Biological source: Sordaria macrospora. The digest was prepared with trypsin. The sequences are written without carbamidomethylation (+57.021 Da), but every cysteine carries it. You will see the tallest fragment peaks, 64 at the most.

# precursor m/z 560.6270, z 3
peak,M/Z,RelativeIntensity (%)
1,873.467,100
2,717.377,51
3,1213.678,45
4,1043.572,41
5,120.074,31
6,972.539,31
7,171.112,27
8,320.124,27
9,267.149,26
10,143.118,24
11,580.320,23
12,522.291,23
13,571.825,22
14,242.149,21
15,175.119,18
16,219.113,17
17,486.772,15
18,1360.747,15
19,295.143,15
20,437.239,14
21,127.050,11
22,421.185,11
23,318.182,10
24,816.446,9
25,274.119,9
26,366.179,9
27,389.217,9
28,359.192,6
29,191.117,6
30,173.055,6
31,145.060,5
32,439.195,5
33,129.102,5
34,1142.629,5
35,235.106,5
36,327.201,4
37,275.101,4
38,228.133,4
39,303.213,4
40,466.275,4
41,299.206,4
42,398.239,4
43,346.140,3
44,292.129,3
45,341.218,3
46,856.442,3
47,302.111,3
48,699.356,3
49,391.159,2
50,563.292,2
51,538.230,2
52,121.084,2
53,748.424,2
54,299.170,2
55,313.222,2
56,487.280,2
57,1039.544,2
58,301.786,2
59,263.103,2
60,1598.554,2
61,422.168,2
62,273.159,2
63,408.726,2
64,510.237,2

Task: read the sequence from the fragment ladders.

The precursor has m/z 560.6270 and charge 3+, which gives a neutral mass of 1678.859 Da.

The y-ion series, read from the C-terminus, with a start of 19.018 (water plus a proton):
y1 175.119: +156.101 = R
y2 303.213: +128.094 = K
y3 466.275: +163.062 = Y
y4 580.320: +114.045 = N
y5 717.377: +137.057 = H
y6 816.446: +99.069 = V
y7 873.467: +57.021 = G
y8 972.539: +99.072 = V
y9 1043.572: +71.033 = A
y11 1213.678: +170.106 = a gap consistent with A + V, or G + L/I
y12 1360.747: +147.069 = F
How far from the last y ion to MH+? 319.12 = a stretch that the mass alone does not identify

b fragments, read from the N-terminus, starting with one proton (1.007):
b2 173.055: +172.048 = a gap consistent with D + G
b3 320.124: +147.069 = F
b5 538.230: +218.106 = a gap consistent with A + F

Between the cleavages of b 538.230 and y 1213.678, by the precursor mass: 71.03 = A
Between the cleavages of b 538.230 and y 1043.572, by the precursor mass: 99.07 = V

Result: [gap 172.048]FFAVAVGVHNYKR, incomplete where a mass is shown.

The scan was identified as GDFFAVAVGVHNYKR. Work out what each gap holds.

The gap of 172.048 is GD, calculated 172.048.
Calculated mass 1678.858 Da; observed 1678.859 Da.

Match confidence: firm
Assignments: 175.119 (y1 +R); 303.213 (y2 +K); 466.275 (y3 +Y); 580.320 (y4 +N); 717.377 (y5 +H); 359.192 (y5^2+); 816.446 (y6 +V); 408.726 (y6^2+); 873.467 (y7 +G); 437.239 (y7^2+); 972.539 (y8 +V); 486.772 (y8^2+); 1043.572 (y9 +A); 522.291 (y9^2+); 571.825 (y10^2+ +V); 1213.678 (y11 +A); 1360.747 (y12 +F); 173.055 (b2 +GD); 320.124 (b3 +F); 538.230 (b5 +FA); 563.292 (y4-17); 856.442 (y7-17); 302.111 (b3-18); 145.060 (a2); 292.129 (a3); 510.237 (a5); 143.118 (int AV-28); 171.112 (int AV); 191.117 (int FA-28); 219.113 (int FA); 228.133 (int AVG); 235.106 (int DF-28); 242.149 (int AVA); 263.103 (int DF); 267.149 (int FF-28); 295.143 (int FF); 318.182 (int FAV); 327.201 (int VAVG); 341.218 (int AVAV); 366.179 (int FFA); 389.217 (int FAVA)